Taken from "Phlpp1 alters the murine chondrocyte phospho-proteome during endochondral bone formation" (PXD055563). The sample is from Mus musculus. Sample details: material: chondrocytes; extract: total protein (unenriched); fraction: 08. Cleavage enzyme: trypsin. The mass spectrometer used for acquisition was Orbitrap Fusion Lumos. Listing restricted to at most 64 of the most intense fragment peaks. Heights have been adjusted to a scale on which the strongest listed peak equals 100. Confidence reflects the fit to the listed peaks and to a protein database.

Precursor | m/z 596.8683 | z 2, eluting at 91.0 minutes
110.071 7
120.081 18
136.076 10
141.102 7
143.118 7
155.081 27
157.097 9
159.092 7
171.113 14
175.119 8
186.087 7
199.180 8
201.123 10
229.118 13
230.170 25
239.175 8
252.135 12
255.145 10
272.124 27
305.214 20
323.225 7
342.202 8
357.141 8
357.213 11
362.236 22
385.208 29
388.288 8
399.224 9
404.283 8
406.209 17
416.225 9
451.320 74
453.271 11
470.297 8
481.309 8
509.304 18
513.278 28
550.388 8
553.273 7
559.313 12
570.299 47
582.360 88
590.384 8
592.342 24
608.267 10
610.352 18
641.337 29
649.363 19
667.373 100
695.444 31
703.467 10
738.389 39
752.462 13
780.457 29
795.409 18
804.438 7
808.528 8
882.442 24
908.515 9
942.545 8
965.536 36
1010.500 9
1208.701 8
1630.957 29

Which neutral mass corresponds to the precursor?
Result 1191.722 Da; calc: (m/z − 1.00728) × 2.

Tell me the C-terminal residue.
K = lysine.

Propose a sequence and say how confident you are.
{"IGVDLIMK[+304.2071]": 0.99}

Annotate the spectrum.
y(1) 451.320
y(2) 582.360
y(3) 695.444
y(4) 808.528
b(2) 171.113
b(4) 385.208
a(2) 143.118
a(4) 357.213
int(GVD) 272.124
int(DLI) 342.202
intact tag 305.214

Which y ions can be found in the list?
y1, y2, y3 and y4.

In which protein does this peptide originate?
Eukaryotic translation initiation factor 3 subunit F (Eif3f, Q9DCH4), residues 251 to 258.

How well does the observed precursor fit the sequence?
Since the calculated m/z is 596.8684, the error works out to -0.1 ppm.

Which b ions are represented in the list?
b2 and b4.